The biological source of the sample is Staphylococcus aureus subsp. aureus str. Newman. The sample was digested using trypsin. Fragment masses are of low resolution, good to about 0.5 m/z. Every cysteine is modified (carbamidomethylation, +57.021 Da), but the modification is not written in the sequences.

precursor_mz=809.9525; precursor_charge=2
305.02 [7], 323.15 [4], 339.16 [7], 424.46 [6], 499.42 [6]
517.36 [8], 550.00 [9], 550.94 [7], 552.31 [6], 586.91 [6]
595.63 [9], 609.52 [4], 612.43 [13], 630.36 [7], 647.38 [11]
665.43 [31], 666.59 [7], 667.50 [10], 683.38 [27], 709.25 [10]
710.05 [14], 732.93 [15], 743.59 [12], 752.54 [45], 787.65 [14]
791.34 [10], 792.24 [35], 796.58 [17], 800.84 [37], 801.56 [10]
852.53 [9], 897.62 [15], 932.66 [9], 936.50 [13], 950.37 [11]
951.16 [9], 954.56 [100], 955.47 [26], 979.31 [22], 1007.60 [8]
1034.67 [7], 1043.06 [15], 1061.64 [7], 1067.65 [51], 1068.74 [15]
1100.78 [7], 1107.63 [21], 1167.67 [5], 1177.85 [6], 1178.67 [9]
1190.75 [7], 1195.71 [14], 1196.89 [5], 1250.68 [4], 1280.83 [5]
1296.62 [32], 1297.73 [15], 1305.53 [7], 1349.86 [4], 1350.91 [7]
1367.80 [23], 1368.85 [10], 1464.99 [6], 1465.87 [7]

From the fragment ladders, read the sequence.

The precursor ion at m/z 809.9525 carries charge 2+, so its neutral mass is 1617.890 Da.

The y-ion series, read from the C-terminus, with a start of 19.018 (water plus a proton):
y(n) 612.43: +593.41 = a stretch that the mass alone does not identify
y(n) 683.38: +70.95 = A
y(n) 796.58: +113.20 = L/I
y(n) 897.62: +101.04 = T
y(n) 954.56: +56.94 = G
y(n) 1067.65: +113.09 = L/I
y(n) 1195.71: +128.06 = K/Q
y(n) 1296.62: +100.91 = T
y(n) 1367.80: +71.18 = A
Intact peptide (MH+) less the final y ion: 251.10 = a gap, perhaps H + N

Reading from the N-terminal end, the b series starts at a proton (1.007):
b(n) 323.15: +322.14 = a stretch that the mass alone does not identify
b(n) 424.46: +101.31 = T
b(n) 552.31: +127.85 = K/Q
b(n) 665.43: +113.12 = L/I
b(n) 936.50: +271.07 = a gap, perhaps D + R
b(n) 1007.60: +71.10 = A
b(n) 1250.68: +243.08 = a gap, perhaps D + K/Q, or E + N, or G + W, or R + S
b(n) 1464.99: +214.31 = a gap, perhaps D + V, or L/I + T
Taking water and the last b ion from MH+ leaves 135.90 = a stretch that the mass alone does not identify

So far the sequence reads (251.10 Da)AT(K/Q)LGTLA(243.08 Da)(214.31 Da)(135.90 Da), with masses in place of the unread parts. Leu and Ile weigh the same, so both are written L.

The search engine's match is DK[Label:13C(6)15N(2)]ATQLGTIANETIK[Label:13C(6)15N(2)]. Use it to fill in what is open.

Gap 251.10 -> DK[Label:13C(6)15N(2)] (251.136)
Gap 243.08 -> NE (243.086)
Gap 214.31 -> TI (214.132)
Gap 135.90 -> K[Label:13C(6)15N(2)] (136.109)
The peptide's calculated mass is 1617.891 Da.

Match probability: 0.99
Marked peaks:
y9: 954.56
y10: 1067.65
y14^2: 752.54
p-H2O^2: 800.84
y12: 1296.62
b6: 665.43
y6: 683.38
y9 iso1: 955.47
y13: 1367.80
y7: 796.58
y12 iso1: 1297.73
y10 iso1: 1068.74
b14^2: 732.93
y8: 897.62
y11: 1195.71
b9: 936.50
y5: 612.43
y14-H2O^2: 743.59
b6-H2O: 647.38
y13 iso1: 1368.85
y11-NH3: 1178.67
b10: 1007.60
y13-NH3: 1350.91
b6 iso1: 666.59
b14 iso1: 1465.87
y11-H2O: 1177.85
b4: 424.46
b5: 552.31
b14: 1464.99
y11 iso1: 1196.89
b12: 1250.68
b3: 323.15
y13-H2O: 1349.86